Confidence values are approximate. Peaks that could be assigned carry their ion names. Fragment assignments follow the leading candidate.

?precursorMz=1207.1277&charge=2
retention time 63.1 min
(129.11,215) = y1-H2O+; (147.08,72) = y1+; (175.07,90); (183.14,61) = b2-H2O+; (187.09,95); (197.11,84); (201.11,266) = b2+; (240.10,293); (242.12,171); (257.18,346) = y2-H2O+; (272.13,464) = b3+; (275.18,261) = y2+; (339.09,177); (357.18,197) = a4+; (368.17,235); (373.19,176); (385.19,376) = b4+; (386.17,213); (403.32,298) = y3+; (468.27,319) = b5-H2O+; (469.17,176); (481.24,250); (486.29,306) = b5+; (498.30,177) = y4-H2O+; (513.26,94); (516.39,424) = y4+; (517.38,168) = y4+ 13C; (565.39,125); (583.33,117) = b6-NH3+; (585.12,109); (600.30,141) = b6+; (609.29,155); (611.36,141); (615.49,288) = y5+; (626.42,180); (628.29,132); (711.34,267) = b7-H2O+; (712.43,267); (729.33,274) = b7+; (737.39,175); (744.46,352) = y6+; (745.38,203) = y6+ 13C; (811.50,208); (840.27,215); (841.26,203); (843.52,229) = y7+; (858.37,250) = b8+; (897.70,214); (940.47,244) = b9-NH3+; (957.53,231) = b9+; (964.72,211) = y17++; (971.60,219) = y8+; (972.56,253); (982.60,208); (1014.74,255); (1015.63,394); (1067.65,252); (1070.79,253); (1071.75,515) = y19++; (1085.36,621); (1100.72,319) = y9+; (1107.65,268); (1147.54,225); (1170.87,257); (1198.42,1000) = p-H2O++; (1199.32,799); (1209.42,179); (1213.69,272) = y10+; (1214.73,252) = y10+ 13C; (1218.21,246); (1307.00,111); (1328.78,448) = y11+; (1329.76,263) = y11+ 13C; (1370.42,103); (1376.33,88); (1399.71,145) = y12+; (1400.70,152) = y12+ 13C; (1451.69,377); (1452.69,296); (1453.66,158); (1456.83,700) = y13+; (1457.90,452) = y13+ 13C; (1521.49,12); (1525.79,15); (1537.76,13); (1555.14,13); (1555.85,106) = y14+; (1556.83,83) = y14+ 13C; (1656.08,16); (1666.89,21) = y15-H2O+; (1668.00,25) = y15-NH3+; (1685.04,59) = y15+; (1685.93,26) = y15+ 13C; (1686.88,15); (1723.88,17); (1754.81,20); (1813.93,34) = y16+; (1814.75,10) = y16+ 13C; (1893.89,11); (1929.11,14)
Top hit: EAALTNEEVGADLEQVEVLQKK, 0.99
Elemental formula: C103H173N27O39 | Calculated monoisotopic mass: 2412.2384 Da | Mass error: +1.0 ppm | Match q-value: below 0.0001 | Protein: Spectrin alpha chain, non-erythrocytic 1 (Sptan1, P16546) | Organism: Mus musculus

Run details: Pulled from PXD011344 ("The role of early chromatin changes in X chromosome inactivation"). Source species: Mus musculus. Conditions of this sample: strain: TX1072 female embryonic stem cell line or derived clone; material: embryonic stem cell nuclear extract; extract: anti-FLAG immunoprecipitation, on-bead digest. Proteolysis: trypsin. Mass spectrometer Orbitrap Fusion, fragmentation HCD. Fragments were measured at unit resolution, so match them within 0.5 m/z.